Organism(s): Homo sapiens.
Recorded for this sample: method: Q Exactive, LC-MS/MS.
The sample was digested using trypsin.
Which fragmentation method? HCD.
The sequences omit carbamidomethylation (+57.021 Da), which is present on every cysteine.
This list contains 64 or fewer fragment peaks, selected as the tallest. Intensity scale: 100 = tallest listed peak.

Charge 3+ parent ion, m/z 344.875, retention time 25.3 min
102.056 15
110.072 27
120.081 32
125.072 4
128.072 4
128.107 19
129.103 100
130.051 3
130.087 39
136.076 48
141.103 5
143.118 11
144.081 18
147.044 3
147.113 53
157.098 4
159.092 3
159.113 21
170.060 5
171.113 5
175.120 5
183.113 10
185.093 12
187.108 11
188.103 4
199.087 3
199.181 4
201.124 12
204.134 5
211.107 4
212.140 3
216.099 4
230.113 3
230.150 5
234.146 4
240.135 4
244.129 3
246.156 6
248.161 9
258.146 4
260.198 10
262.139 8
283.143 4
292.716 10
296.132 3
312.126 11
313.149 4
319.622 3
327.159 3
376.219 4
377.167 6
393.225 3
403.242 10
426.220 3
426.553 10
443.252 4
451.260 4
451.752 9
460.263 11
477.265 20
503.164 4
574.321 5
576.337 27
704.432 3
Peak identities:
y1-H2O	129.103
y1-NH3	130.087
y1	147.113
b2-NH3	211.107
internal TGA	230.113
y2-H2O	230.150
internal VTG-H2O	240.135
y2	248.161
internal VTG	258.146
y4	376.219
b8++	393.225
y8++	403.242
y9-H2O++	451.260
y9-NH3++	451.752
y9++	460.263
y5	477.265
y6	576.337
y7	704.432
Sequence: LNTKVTGATK
How sure: high
Calculated monoisotopic mass: 1031.5975 Da
Share of listed intensity explained: 44%
Species: Homo sapiens
Observed mass: 1031.603 Da